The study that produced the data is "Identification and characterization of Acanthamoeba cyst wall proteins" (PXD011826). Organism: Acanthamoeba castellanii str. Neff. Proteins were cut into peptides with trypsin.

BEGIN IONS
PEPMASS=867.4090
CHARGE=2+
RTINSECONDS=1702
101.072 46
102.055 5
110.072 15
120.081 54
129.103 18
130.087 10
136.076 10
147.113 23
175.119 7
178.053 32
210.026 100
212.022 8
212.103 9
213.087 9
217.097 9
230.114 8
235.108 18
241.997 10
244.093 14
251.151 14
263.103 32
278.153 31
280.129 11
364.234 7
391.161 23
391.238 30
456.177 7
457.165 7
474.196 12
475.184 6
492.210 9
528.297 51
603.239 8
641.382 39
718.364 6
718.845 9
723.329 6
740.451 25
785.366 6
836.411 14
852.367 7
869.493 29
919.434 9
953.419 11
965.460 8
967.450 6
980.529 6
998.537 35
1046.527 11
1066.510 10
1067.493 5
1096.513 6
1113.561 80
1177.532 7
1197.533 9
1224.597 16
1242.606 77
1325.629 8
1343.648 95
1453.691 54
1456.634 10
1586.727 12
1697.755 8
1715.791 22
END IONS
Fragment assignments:
147.113	y1
278.153	y2
391.238	y3
528.297	y4
641.382	y5
740.451	y6
869.493	y7
998.537	y8
1113.561	y9
1242.606	y10
1343.648	y11
1586.727	y13
263.103	b2
391.161	b3
492.210	b4
129.103	y1-H2O
130.087	y1-NH3
980.529	y8-H2O
1224.597	y10-H2O
1453.691	y12-H2O
785.366	y13-NH3²⁺
474.196	b4-H2O
475.184	b4-NH3
603.239	b5-H2O
235.108	a2
212.103	internal QT-H2O
230.114	internal QT
244.093	internal DQ
251.151	internal LH
364.234	internal LHL
101.072	immonium Q
102.055	immonium E
110.072	immonium H
120.081	immonium F
Possible identities: {"FDQTEDEEVLHLMK": "99%"}
PTMs: none
Calculated monoisotopic mass: 1732.7978 Da
Intensity explained: 71%
Bond coverage: 13 of 13
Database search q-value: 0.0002
Measured neutral mass: 1732.803 Da
Order not shown by the fragments: none